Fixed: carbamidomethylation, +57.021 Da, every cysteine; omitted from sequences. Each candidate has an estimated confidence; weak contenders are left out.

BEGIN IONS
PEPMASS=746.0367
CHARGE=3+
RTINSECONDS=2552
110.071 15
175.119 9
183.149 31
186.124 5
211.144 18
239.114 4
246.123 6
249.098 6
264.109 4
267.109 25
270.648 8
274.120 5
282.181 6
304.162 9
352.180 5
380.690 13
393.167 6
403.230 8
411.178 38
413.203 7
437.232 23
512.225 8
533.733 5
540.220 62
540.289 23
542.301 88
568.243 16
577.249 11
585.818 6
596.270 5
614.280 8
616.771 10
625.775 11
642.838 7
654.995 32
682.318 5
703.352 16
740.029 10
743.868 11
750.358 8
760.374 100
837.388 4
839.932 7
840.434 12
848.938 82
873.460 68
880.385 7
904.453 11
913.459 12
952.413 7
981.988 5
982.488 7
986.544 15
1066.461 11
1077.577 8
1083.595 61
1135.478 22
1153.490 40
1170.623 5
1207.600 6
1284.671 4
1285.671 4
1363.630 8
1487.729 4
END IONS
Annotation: 760.374 is y6 | 542.301 is y9 2+ | 848.938 is y16 2+ | 873.460 is y7 | 540.220 is b4 | 1083.595 is y9 | 1153.490 is b11 | 411.178 is b3 | 654.995 is y18 3+ | 183.149 is PL-CO internal | 267.109 is HE internal | 437.232 is y7 2+ | 540.289 is y4 | 1135.478 is b11-H2O | 211.144 is PL internal | 568.243 is b11-H2O 2+ | 703.352 is y5 | 986.544 is y8 | 110.071 is Imm-H | 380.690 is y6 2+ | 913.459 is y17 2+ | 840.434 is y16-H2O 2+ iso1 | 1066.461 is b10 | 577.249 is b11 2+ | 743.868 is y14 2+ | 625.775 is b12 2+ | 904.453 is y17-H2O 2+ | 616.771 is b12-H2O 2+ | 740.029 is parent-H2O 3+ | 304.162 is y2 | 175.119 is y1 | 512.225 is a4 | 1363.630 is b13 | 270.648 is y4 2+ | 750.358 is b6 | 403.230 is y3 | 982.488 is y18 2+ iso1 | 839.932 is y16-H2O 2+ | 413.203 is PLSD internal | 952.413 is b8 | 642.838 is y12 2+ | 246.123 is a2 | 249.098 is HE-H2O internal | 393.167 is b3-H2O | 585.818 is y10 2+ | 533.733 is b10 2+ | 981.988 is y18 2+ | 352.180 is y5 2+ | 682.318 is b13 2+ | 1170.623 is y10 | 274.120 is b2 | 1285.671 is y12 iso1 | 239.114 is HE-CO internal | 1284.671 is y12 | 837.388 is b7
Peptide: SWHEPLSDGGSPILGYHVER
How sure: confident, 99%
Formula: C100H146N28O31
Precursor mass error: +7.8 ppm
Explained intensity: 95%
Backbone bonds with an ion: 16 of 19
Protein: Titin (TTN, Q8WZ42)

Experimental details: The sample derives from Homo sapiens. The sample: clinical group: histologically normal; time: adult; material: heart; extract: basic reversed-phase peptide fractionation; method: basic reversed-phase fractionation, LTQ Orbitrap Velos; fraction: 09. Spectra were acquired by HCD fragmentation.